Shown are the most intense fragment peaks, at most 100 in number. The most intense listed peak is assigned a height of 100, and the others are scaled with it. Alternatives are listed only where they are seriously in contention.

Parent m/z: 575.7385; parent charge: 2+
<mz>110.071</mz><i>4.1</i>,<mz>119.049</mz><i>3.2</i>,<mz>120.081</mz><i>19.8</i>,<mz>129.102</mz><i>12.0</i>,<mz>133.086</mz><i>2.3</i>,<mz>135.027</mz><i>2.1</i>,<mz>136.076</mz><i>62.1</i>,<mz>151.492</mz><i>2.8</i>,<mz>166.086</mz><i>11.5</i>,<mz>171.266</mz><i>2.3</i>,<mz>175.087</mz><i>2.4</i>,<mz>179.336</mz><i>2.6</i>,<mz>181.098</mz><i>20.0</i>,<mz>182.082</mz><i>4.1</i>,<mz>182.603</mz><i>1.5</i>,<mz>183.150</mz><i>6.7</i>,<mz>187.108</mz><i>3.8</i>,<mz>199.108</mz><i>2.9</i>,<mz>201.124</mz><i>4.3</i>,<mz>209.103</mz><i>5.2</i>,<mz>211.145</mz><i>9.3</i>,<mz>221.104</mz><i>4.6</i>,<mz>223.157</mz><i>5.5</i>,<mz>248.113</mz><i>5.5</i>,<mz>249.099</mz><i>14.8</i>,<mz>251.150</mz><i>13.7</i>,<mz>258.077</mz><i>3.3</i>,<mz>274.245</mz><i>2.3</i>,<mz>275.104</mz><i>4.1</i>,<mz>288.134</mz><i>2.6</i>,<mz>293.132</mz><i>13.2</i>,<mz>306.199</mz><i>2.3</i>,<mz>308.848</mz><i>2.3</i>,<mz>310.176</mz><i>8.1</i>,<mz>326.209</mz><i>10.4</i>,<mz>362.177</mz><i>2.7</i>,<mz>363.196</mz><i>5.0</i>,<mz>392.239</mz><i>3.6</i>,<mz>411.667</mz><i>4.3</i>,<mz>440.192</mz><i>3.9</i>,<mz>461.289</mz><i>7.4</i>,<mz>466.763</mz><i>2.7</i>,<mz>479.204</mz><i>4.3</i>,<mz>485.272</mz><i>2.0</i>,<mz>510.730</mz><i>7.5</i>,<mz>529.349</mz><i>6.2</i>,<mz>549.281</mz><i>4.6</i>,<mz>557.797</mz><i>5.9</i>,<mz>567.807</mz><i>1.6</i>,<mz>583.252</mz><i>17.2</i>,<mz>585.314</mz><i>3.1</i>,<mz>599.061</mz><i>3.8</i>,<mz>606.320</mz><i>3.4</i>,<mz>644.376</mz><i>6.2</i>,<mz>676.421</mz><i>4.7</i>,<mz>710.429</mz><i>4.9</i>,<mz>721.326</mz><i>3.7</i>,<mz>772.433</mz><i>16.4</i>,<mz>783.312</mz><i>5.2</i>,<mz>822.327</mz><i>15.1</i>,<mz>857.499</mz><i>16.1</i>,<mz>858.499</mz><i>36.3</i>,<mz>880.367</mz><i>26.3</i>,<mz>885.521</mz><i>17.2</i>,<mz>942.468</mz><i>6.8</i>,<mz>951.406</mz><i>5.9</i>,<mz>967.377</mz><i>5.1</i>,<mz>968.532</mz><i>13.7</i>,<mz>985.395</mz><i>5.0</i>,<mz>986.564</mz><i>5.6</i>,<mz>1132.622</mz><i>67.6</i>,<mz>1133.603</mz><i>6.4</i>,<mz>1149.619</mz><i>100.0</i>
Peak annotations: y1 +F at 166.086, b2 +(-17.03)-QH at 249.099, b7 at 822.327, b7^2 at 411.667, b8 +Y at 985.395, b8-H2O at 967.377, a2 at 221.104, immonium H at 110.071, immonium F at 120.081, immonium Y at 136.076
Top hit: (-17.03)-QHDEVETYF, 0.70; or anything else, 0.30

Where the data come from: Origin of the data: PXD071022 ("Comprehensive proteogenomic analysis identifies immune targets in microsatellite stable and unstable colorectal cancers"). The sample was prepared from Homo sapiens. No protease was used to prepare these peptides. Source instrument: Orbitrap Ascend.